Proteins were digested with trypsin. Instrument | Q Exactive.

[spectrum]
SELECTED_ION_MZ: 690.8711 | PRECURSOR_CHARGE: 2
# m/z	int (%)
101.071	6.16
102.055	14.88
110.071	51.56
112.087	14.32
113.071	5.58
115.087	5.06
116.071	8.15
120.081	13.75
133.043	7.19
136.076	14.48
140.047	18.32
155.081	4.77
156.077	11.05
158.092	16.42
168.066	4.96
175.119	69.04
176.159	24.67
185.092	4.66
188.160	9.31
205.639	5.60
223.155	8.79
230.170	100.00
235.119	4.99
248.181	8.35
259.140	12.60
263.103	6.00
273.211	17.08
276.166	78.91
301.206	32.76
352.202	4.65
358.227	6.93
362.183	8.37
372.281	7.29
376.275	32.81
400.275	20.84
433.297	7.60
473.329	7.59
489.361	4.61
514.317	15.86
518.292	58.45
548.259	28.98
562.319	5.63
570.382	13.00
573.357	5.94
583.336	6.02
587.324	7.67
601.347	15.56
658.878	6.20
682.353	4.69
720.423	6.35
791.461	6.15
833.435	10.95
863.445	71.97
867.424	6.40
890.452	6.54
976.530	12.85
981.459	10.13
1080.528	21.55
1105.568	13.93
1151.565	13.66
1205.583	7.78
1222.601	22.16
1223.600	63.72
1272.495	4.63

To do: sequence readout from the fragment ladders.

For precursor m/z 690.8711 and charge 2+: neutral mass 1379.728 Da.

y series | from C-terminus | start H2O + H+ (19.018):
y1 175.119: +156.101 = R
y2 276.166: +101.047 = T
y4 518.292: +242.126 = maybe E + L/I; order not shown
y? 867.424: +349.132 = maybe W + Y; order not shown
y? 981.459: +114.035 = N
y? 1080.528: +99.069 = V
Remaining mass between the last y ion and MH+: 300.21 = A with the terminal +229.16

b series (read from the N-terminus; start 1.007, a proton):
b1 301.206: +300.199 = A with the terminal +229.16
b2 400.275: +99.069 = V
b3 514.317: +114.042 = N
b4 601.347: +87.030 = S
b6 863.445: +262.098 = maybe D + F, or M + M; order not shown
b7 976.530: +113.085 = L/I
b8 1105.568: +129.038 = E
Delta mass, final b ion to full peptide (MH+ minus water): 257.16 = maybe R + T; order not shown

The steps fix [TMT6plex]-AVNS[262.098 Da]LETR, where a mass stands for residues that they leave open. I and L are not distinguished.

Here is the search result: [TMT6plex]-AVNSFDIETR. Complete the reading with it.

262.098 Da is FD, whose residues add up to 262.095.
Whole peptide: calculated 1379.725 Da, measured 1379.728.

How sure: secure, 99%
Ion assignments: 102.055 [imm(E)] | 112.087 [imm(R-NH3)] | 120.081 [imm(F)] | 158.092 [y1-NH3] | 175.119 [y1] | 230.170 [intact tag] | 259.140 [y2-NH3] | 263.103 [int(FD)] | 273.211 [a1] | 276.166 [y2] | 301.206 [b1] | 372.281 [a2] | 400.275 [b2] | 514.317 [b3] | 518.292 [y4] | 573.357 [a4] | 583.336 [b4-H2O] | 601.347 [b4] | 682.353 [precursor-NH3²⁺] | 863.445 [b6] | 867.424 [y7] | 976.530 [b7] | 981.459 [y8] | 1080.528 [y9] | 1105.568 [b8]